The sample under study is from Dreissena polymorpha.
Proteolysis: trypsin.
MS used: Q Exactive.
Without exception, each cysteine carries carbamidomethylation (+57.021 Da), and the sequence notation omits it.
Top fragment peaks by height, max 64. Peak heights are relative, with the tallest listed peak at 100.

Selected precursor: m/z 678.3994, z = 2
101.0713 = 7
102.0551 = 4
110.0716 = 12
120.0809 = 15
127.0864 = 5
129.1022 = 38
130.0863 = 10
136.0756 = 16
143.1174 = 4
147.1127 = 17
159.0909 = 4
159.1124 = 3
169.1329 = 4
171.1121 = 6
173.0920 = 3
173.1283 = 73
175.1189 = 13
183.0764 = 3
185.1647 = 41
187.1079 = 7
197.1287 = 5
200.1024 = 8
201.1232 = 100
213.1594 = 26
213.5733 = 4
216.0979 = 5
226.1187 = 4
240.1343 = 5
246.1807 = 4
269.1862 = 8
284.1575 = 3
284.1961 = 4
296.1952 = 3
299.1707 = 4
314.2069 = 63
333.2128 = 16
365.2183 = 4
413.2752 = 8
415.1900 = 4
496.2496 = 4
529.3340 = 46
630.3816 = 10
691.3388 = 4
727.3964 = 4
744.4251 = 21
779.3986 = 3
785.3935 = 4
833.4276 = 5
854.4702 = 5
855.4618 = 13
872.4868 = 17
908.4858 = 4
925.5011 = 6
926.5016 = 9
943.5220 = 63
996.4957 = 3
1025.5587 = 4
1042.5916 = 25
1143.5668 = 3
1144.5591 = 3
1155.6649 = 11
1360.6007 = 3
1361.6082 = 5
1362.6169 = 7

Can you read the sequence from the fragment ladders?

Neutral mass 1354.784 Da (precursor m/z 678.3994, 2+).

y ions read from the C-terminal end; the starting point is water plus a proton (19.018):
y1 147.1127: +128.0949 = K
y2 246.1807: +99.0680 = V
y3 333.2128: +87.0321 = S
y5 529.3340: +196.1212 = tentatively P + V, order unknown
y6 630.3816: +101.0476 = T
y7 744.4251: +114.0435 = N
y8 872.4868: +128.0617 = Q
y9 943.5220: +71.0352 = A
y10 1042.5916: +99.0696 = V
y11 1155.6649: +113.0733 = L/I
Final y -> MH+: 200.13 = tentatively L/I + S, or T + V, order unknown

Series: b; read from: N-terminus; start: a proton (1.007):
b2 201.1232: +200.1159 = tentatively L/I + S, or T + V, order unknown
b3 314.2069: +113.0837 = L/I
b4 413.2752: +99.0683 = V

That gives (200.1159 Da)LVAQNT(196.1212 Da)SVK; these steps do not settle the rest. L is written for L/I.

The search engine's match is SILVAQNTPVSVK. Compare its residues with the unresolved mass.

Gap 200.1159 -> SI (200.116)
Gap 196.1212 -> PV (196.121)
The whole peptide comes to 1354.782 Da, against 1354.784 measured.

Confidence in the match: 99%
What each peak is: 147.1127 = y1; 246.1807 = y2; 333.2128 = y3; 529.3340 = y5; 630.3816 = y6; 744.4251 = y7; 872.4868 = y8; 943.5220 = y9; 1042.5916 = y10; 1155.6649 = y11; 201.1232 = b2; 314.2069 = b3; 413.2752 = b4; 129.1022 = y1-H2O; 130.0863 = y1-NH3; 727.3964 = y7-NH3; 854.4702 = y8-H2O; 855.4618 = y8-NH3; 925.5011 = y9-H2O; 926.5016 = y9-NH3; 1025.5587 = y10-NH3; 296.1952 = b3-H2O; 173.1283 = a2; 143.1174 = int VA-CO; 159.1124 = int VS-CO; 169.1329 = int PV-CO; 171.1121 = int VA; 185.1647 = int LV-CO; 187.1079 = int VS; 197.1287 = int PV; 200.1024 = int AQ; 213.1594 = int LV; 216.0979 = int NT; 284.1961 = int LVA; 299.1707 = int VAQ; 415.1900 = int AQNT; 101.0713 = immonium Q